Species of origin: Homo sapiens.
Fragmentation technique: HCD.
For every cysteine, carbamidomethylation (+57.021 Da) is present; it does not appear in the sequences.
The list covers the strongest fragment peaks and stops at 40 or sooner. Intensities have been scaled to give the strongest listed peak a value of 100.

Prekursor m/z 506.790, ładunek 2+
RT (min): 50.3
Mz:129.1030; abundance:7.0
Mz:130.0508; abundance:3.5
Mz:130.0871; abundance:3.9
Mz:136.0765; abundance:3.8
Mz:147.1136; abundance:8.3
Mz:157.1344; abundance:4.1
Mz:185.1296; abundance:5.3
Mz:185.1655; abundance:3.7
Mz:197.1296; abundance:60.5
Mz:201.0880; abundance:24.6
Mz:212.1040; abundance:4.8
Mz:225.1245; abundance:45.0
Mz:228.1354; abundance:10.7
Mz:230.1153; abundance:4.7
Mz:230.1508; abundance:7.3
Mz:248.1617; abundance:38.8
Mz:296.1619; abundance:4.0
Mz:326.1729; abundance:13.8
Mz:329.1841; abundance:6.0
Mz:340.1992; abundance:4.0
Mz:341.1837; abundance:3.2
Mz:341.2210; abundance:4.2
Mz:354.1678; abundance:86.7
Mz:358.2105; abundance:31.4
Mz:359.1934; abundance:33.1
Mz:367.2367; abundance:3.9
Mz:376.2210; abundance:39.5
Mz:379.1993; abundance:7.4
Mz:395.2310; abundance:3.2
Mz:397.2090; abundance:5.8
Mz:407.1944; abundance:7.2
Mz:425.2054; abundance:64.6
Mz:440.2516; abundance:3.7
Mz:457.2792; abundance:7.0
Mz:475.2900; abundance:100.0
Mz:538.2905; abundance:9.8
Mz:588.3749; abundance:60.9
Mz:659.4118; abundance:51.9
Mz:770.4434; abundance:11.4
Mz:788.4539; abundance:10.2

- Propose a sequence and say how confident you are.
  1. (-17.03)-QLEALVQTK	confident, 99%

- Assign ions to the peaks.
  y1-H2O (129.1030); y1-NH3 (130.0871); y1 (147.1136); int. AL-CO (157.1344); int. AL (185.1296); a2 (197.1296); int. EA (201.0880); int. QT-H2O (212.1040); b2 (225.1245); int. VQ (228.1354); int. QT (230.1153); y2-H2O (230.1508); y2 (248.1617); a3 (326.1729); int. VQT (329.1841); int. LVQ (341.2210); b3 (354.1678); y3-H2O (358.2105); y3-NH3 (359.1934); y3 (376.2210); a4 (397.2090); b4-H2O (407.1944); b4 (425.2054); y4-H2O (457.2792); y4 (475.2900); b5 (538.2905); y5 (588.3749); y6 (659.4118); y7-H2O (770.4434); y7 (788.4539)

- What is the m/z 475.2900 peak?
  mz=475.2900; ion=y4; description=the last 4 residues (VQTK), charge 1+

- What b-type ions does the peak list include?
  b2, b3, b4 and b5.

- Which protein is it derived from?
  Homer protein homolog 3 (HOMER3, Q9NSC5), residues 259 to 267.

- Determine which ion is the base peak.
  At m/z 475.2900 the ion is y4, which denotes the last 4 residues (VQTK), charge 1+.